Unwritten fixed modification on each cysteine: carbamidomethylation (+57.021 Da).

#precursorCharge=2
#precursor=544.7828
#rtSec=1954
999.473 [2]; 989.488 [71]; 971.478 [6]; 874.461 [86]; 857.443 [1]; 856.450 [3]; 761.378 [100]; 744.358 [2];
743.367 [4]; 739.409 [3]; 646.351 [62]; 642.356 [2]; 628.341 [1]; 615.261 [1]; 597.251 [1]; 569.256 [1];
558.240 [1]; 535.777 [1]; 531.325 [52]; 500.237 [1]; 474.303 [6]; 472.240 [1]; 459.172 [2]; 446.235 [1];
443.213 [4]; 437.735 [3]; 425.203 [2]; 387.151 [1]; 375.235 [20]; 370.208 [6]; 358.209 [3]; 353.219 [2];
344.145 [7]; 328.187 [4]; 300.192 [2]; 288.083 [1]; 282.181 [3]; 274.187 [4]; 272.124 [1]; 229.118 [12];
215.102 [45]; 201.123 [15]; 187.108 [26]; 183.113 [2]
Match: VDLDDGVTVR
Probability: 99%
Mods: none | Monoisotopic mass: 1087.5510 Da | Intensity explained: 96% | Bonds covered: 8 of 9 | Protein: Putative UPF0619 GPI-anchored membrane protein (CTHT_0072360, G0SFW3) | Position in protein: 29-38 | Protein's organism: Chaetomium thermophilum | Precursor neutral mass: 1087.551 Da
Fragment matches:
- 183.113: internal VT-H2O
- 187.108: a2
- 201.123: internal VT
- 215.102: b2
- 229.118: internal DL
- 272.124: internal DGV
- 274.187: y2
- 288.083: internal DDG
- 300.192: a3
- 328.187: b3
- 344.145: internal DLD
- 358.209: y3-NH3
- 375.235: y3
- 387.151: internal DDGV
- 425.203: b4-H2O
- 437.735: y8^2
- 443.213: b4
- 459.172: internal DLDD
- 474.303: y4
- 531.325: y5
- 535.777: p-H2O^2
- 558.240: b5
- 597.251: b6-H2O
- 615.261: b6
- 628.341: y6-H2O
- 646.351: y6
- 743.367: y7-H2O
- 744.358: y7-NH3
- 761.378: y7
- 856.450: y8-H2O
- 857.443: y8-NH3
- 874.461: y8
- 971.478: y9-H2O
- 989.488: y9

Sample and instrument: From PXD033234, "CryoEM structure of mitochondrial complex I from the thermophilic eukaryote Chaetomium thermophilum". The biological material was derived from Thermochaetoides thermophila. Sample details: material: purified mitochondrial complex I. Digestion: trypsin. The mass spectrometer used was Orbitrap Fusion Lumos, with HCD as the fragmentation method.